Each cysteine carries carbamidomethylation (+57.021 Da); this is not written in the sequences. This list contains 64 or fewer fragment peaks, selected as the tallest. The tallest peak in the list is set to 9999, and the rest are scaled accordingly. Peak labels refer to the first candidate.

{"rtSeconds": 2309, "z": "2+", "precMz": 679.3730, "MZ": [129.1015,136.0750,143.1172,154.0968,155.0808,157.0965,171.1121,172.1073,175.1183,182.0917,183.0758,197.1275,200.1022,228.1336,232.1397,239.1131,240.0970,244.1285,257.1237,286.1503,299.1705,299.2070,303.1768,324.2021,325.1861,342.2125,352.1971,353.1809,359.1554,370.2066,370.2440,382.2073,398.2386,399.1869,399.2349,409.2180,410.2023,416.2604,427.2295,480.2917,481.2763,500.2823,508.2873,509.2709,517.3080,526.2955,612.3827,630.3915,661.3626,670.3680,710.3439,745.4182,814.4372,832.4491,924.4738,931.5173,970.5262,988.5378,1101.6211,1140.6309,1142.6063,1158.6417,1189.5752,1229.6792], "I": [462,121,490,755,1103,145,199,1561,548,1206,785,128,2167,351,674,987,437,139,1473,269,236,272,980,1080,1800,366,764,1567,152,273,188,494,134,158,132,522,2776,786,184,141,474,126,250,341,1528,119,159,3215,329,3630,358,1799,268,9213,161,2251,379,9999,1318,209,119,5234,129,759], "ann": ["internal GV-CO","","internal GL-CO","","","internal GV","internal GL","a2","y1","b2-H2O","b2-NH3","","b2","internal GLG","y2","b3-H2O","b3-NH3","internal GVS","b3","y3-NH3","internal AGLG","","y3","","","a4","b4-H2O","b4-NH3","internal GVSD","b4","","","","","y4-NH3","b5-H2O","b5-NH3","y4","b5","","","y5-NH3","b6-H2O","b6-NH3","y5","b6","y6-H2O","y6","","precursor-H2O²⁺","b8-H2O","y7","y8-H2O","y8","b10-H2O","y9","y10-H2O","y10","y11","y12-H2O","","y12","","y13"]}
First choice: QAGLGVSDITLAGR
Confidence: 99%
Matched intensity: 89%
Bond coverage: 13 of 13
From protein: SusC-like TonB-dependent receptor (Fjoh_2043, A5FI95)
Position in protein: 889-902
Organism: Flavobacterium johnsoniae

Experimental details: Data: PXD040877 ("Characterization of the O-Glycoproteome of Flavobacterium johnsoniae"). The sample derives from Flavobacterium johnsoniae UW101. Experimental condition: strain: UW101; extract: SDS-PAGE gel bands, trypsin digest. Enzymatic digestion was performed using trypsin. Instrument of acquisition: Orbitrap Fusion Lumos.